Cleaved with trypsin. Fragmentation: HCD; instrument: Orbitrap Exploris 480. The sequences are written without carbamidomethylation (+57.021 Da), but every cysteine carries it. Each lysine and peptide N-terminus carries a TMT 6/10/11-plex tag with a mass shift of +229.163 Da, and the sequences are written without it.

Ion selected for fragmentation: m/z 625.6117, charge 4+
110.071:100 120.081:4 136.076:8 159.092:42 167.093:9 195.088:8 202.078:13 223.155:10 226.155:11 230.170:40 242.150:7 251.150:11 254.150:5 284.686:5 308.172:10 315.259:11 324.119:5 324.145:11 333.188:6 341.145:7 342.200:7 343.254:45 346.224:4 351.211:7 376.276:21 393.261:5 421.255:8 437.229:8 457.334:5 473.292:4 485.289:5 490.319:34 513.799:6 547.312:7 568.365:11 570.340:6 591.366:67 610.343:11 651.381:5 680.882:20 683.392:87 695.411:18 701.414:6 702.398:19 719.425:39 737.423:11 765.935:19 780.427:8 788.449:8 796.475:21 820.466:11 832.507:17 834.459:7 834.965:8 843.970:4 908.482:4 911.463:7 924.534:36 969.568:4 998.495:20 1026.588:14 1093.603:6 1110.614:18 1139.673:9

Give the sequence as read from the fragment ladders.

For the precursor at m/z 625.6117 in charge state 4+, the neutral mass is 2498.418 Da.

y series read C-terminus first; origin at water plus a proton (19.018):
y1 376.276: +357.258 = K(+229.16)
y2 490.319: +114.043 = N
y3 591.366: +101.047 = T
y4 719.425: +128.059 = Q
y5 832.507: +113.082 = L/I
y6 969.568: +137.061 = H
y7 1026.588: +57.020 = G
y8 1139.673: +113.085 = L/I
From: last y ion; to: whole peptide (MH+); difference: 1359.75 = a stretch that the mass alone does not identify

b series | from N-terminus | start H+ (1.007):
b1 343.254: +342.247 = L/I with the terminal +229.16
b3 568.365: +225.111 = a gap that fits P + Q (order open)
b4 683.392: +115.027 = D
b5 796.475: +113.083 = L/I
b6 924.534: +128.059 = Q
b7 1110.614: +186.080 = W

Given the precursor mass, the b ion at 1110.614 and the y ion at 1139.673 break bonds that are 250.15 apart: a gap that fits H + L/I (order open)

From these steps alone: L(225.111 Da)DLQW(250.15 Da)LGHLQTNK. Leu and Ile weigh the same, so both are written L.

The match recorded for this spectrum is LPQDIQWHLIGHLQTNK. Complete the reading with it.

The gap of 225.111 is PQ, calculated 225.111.
The gap of 250.15 is HL, calculated 250.143.
Its calculated mass is 2498.416 Da, and the precursor gives 2498.418.

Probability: 99%
Peak annotations:
- immonium H, 110.071
- immonium W, 159.092
- int. GH-28, 167.093
- int. GH, 195.088
- int. HL-28, 223.155
- intact tag, 230.170
- int. IQ, 242.150
- int. HL, 251.150
- int. IGH, 308.172
- a1, 315.259
- int. WH, 324.145
- int. PQD, 341.145
- b1, 343.254
- y4-18^2, 351.211
- y1, 376.276
- int. HLIG, 421.255
- int. WHL, 437.229
- y2-17, 473.292
- y6^2, 485.289
- y2, 490.319
- y7^2, 513.799
- b3, 568.365
- y8^2, 570.340
- y3, 591.366
- b9^2, 680.882
- b4, 683.392
- y10^2, 695.411
- y4-18, 701.414
- y4-17, 702.398
- y4, 719.425
- b10^2, 737.423
- b11^2, 765.935
- y11^2, 788.449
- b5, 796.475
- y5, 832.507
- b12^2, 834.459
- b12^2+i, 834.965
- y12-17^2, 843.970
- b6, 924.534
- y6, 969.568
- y7, 1026.588
- b7, 1110.614
- y8, 1139.673